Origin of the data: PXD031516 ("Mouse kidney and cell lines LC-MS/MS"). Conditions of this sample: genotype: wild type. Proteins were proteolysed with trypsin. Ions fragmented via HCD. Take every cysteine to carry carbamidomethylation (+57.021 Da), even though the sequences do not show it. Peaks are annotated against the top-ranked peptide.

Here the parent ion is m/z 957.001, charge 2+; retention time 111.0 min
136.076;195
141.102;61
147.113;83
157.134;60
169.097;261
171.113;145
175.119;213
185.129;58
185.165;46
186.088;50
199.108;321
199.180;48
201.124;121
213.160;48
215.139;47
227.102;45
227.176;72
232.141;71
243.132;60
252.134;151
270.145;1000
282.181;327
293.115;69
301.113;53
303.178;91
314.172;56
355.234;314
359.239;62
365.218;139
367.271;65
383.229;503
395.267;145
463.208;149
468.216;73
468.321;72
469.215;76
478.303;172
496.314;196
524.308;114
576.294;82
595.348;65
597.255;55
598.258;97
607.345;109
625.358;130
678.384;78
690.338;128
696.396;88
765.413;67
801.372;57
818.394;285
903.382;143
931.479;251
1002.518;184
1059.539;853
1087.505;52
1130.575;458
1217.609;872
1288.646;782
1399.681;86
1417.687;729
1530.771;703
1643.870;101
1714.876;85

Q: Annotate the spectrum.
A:
ion	m/z
b3+	270.145
y12+	1217.609
y10+	1059.539
y13+	1288.646
y14+	1417.687
y15+	1530.771
b4+	383.229
y11+	1130.575
internal PAI	282.181
b2+	199.108
a4+	355.234
y7+	818.394
internal PA	169.097
y8+	931.479
y1+	175.119
b5+	496.314
y9+	1002.518
b5-H2O+	478.303
b3-H2O+	252.134
y4+	463.208
internal PAIL	395.267
a2+	171.113
b4-H2O+	365.218
b6+	625.358
y6+	690.338
internal PAILE	524.308
b6-H2O+	607.345
y16+	1643.870
y3+	303.178
b7+	696.396
y14-H2O+	1399.681
y5+	576.294
b7-H2O+	678.384
internal IL	227.176
a5+	468.321
y2+	232.141
b8-H2O+	765.413
internal PAILEA	595.348
internal PA-CO	141.102
internal AI-CO	157.134
internal LE	243.132
internal AI	185.129
y7-NH3+	801.372
internal LEA	314.172
internal IL-CO	199.180
internal LE-CO	215.139

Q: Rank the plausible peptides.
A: TPAILEASAGAIQNLCAGR - very strong, 99%

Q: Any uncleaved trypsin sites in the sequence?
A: None were missed.